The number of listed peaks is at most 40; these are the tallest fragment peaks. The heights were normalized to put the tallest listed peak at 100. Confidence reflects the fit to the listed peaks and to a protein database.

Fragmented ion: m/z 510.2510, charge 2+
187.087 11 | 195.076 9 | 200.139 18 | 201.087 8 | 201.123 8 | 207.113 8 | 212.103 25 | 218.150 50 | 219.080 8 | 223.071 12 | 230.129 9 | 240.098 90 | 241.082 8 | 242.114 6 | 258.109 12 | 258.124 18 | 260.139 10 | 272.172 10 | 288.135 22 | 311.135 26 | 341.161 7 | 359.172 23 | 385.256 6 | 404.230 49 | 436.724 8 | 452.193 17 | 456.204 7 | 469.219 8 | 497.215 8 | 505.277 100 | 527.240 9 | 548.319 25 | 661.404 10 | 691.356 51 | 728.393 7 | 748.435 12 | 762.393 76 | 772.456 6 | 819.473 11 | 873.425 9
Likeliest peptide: EQAWTWAK
Match confidence: 0.99
Mods: none | Bonds covered: 5 of 7 | Precursor neutral mass: 1018.487 Da | Order not shown by the fragments: E1-Q2, A7-K8
Fragment matches: 218.150 is y_2; 404.230 is y_3; 505.277 is y_4; 691.356 is y_5; 762.393 is y_6; 258.109 is b_2; 200.139 is y_2-H2O; 201.123 is y_2-NH3; 873.425 is y_7-NH3; 436.724 is y_7-H2O²⁺; 240.098 is b_2-H2O; 241.082 is b_2-NH3; 311.135 is b_3-H2O; 497.215 is b_4-H2O; 230.129 is internal AW-CO; 258.124 is internal AW; 260.139 is internal WT-CO; 288.135 is internal WT; 341.161 is internal AWT-H2O; 359.172 is internal AWT
Probable co-eluting peptide: EAASLYIPR/2 at m/z 510.28, with 201.087 is b_2; 272.172 is y_2; 385.256 is y_3; 548.319 is y_4; 661.404 is y_5; 748.435 is y_6; 819.473 is y_7

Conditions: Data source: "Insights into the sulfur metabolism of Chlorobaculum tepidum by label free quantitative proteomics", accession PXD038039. In terms of species, the sample is from Chlorobaculum tepidum TLS. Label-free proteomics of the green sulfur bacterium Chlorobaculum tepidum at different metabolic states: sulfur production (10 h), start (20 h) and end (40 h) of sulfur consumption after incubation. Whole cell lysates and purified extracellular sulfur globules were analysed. The proteins underwent trypsin digestion. The fragments were produced by HCD.